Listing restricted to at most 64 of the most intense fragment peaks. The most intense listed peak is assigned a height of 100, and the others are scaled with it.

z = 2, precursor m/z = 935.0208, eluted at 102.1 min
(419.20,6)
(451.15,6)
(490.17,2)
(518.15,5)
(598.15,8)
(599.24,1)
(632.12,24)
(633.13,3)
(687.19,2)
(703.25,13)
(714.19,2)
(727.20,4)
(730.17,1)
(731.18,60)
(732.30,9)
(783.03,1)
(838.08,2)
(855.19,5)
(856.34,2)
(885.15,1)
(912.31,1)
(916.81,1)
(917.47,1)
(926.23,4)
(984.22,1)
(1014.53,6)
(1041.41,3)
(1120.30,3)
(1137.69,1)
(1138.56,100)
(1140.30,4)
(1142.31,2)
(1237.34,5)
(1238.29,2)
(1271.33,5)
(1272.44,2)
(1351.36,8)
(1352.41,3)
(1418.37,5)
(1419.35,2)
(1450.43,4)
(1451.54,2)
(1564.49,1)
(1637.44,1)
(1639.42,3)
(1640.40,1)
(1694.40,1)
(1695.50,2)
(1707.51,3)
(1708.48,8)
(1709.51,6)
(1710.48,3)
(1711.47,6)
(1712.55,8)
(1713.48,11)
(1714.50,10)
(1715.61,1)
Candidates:
1. (tmtpro)-NVNVPGEQEFK(tmtpro) | 0.99
Modified residues: a TMTpro tag on the N-terminus and a TMTpro tag on K11 | Elemental formula: C71[13C]14H135N17[15N]4O25 | Precursor mass error: -1.0 ppm | Explained intensity: 77% | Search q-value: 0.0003 | Measured neutral mass: 1868.027 Da | Order not shown by the fragments: G6-E7
Peak labels: y1 +K(tmtpro) = 451.15; y2 +F = 598.15; y3 +E = 727.20; y4 +Q = 855.19; y6 +GE = 1041.41; y7 +P = 1138.56; y8 +V = 1237.34; y9 +N = 1351.36; y10 +V = 1450.43; b1 +(tmtpro)-N = 419.20; b2 +V = 518.15; b3 +N = 632.12; b4 +V = 731.18; b7 +PGE = 1014.53; b8 +Q = 1142.31; b9 +E = 1271.33; b10 +F = 1418.37; y7-H2O = 1120.30; a2 = 490.17; a4 = 703.25; y2 iso1 = 599.24; b3 iso1 = 633.13; b4 iso1 = 732.30; y4 iso1 = 856.34; y8 iso1 = 1238.29; b9 iso1 = 1272.44; y9 iso1 = 1352.41; b10 iso1 = 1419.35; y10 iso1 = 1451.54

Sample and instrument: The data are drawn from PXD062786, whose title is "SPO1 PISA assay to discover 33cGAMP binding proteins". Material from Bacillus phage SPO1 was analysed. The sample was digested using trypsin. Fragment spectra were generated by CID and measured on Orbitrap Eclipse. Expect fragment mass errors of up to 0.5 m/z.